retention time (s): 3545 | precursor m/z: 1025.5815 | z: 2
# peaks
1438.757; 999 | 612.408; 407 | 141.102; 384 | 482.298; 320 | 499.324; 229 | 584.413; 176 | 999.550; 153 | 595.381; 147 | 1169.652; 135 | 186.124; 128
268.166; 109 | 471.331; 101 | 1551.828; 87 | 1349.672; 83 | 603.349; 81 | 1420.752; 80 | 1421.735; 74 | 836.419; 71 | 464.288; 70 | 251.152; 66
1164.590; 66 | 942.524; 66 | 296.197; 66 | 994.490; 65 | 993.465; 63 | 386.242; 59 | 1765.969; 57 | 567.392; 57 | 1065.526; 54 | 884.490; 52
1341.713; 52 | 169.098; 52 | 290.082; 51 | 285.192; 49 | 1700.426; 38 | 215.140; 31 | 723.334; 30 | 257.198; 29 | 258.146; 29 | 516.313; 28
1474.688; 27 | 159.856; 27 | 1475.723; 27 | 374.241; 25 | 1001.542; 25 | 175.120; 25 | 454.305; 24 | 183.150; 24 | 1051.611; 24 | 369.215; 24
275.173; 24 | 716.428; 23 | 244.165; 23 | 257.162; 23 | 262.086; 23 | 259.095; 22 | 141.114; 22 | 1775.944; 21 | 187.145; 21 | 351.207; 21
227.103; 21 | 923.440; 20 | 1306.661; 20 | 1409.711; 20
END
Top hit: (+57.02)-KVTLIPGDGIGPEISAAVQK, 60%; alternatively K(+57.02)VTLIPGDGIGPEISAAVQK, 25%
From protein: Probable isocitrate dehydrogenase [NAD] subunit alpha, mitochondrial (Idh3a, Q9VWH4) | Organism: Drosophila melanogaster
What each peak is (top candidate): 186.124 -> b1+; 187.145 -> int(TL-CO); 215.140 -> int(TL); 227.103 -> int(PE); 257.162 -> y2-H2O+; 257.198 -> a2+; 258.146 -> y2-NH3+; 268.166 -> b2-NH3+; 275.173 -> y2+; 285.192 -> b2+; 369.215 -> b3-NH3+; 374.241 -> y3+; 386.242 -> b3+; 471.331 -> a4+; 482.298 -> b4-NH3+; 499.324 -> b4+; 516.313 -> y5+; 584.413 -> a5+; 595.381 -> b5-NH3+; 603.349 -> y6+; 612.408 -> b5+; 716.428 -> y7+; 942.524 -> y9+; 999.550 -> y10+; 1051.611 -> b10+; 1169.652 -> y12+; 1341.713 -> y14+; 1420.752 -> y15-H2O+; 1421.735 -> y15-NH3+; 1438.757 -> y15+; 1551.828 -> y16+; 1765.969 -> y18+

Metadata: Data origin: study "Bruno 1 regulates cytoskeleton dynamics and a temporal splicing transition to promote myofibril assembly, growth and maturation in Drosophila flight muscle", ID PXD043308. The material is from Drosophila melanogaster. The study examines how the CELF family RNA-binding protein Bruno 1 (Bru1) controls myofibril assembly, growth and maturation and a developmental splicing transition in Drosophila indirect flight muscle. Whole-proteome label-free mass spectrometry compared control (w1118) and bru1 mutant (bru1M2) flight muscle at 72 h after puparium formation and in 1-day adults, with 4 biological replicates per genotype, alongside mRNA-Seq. Sample conditions: material: flight muscle. Proteolytic enzyme: trypsin. The fragmentation method was HCD, and the measurements were made on Q Exactive HF.